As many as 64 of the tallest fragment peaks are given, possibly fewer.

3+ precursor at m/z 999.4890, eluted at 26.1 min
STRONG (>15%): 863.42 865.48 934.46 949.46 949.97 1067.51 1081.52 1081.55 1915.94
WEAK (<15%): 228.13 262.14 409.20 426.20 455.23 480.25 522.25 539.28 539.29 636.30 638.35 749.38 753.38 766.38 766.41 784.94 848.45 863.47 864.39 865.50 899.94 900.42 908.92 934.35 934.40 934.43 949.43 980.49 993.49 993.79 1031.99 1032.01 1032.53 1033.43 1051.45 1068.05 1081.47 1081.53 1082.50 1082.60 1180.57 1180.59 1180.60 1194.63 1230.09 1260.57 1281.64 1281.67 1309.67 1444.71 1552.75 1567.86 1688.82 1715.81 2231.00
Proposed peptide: LNPDVNLVDTLN(+0.98)GGEYTVFAPTNAAFDK
Estimated probability: 0.95
Modified residues: deamidation on N12; Formula: C134H202N32O46; Calculated mass: 2995.4451 Da; Mass error: +0.0 ppm; Explained intensity: 65%; Cleavages seen: 18 of 27; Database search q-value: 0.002; Measured neutral mass: 2995.445 Da; Stretches of unproven order: L1-N2, P3-V5, N6-L7, G13-E15, T22-A24, D27-K28
What each peak is: 863.42: y8, 1081.55: b10, 934.46: y9, 949.46: y18-H2O 2+, 949.97: y18-H2O 2+ isotope, 865.48: b8, 1915.94: b18, 1180.60: y11, 539.28: b5, 766.41: b7, 409.20: y3, 1281.67: a12, 1552.75: b15, 1194.63: b11, 480.25: y4, 638.35: int. PDVNLV, 1081.53: y10, 1715.81: b16, 455.23: int. PTNAA, 426.20: int. NPDV, 766.38: y7, 522.25: b5-NH3, 848.45: b8-NH3, 1444.71: y13, 262.14: y2, 993.49: precursor-H2O 3+, 228.13: b2, 749.38: b7-NH3, 993.79: precursor-NH3 3+, 980.49: b9, 1281.64: y12, 2231.00: y21, 636.30: b6-NH3, 1309.67: b12

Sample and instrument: Proteins were cut into peptides with trypsin. These spectra were measured on TripleTOF 5600.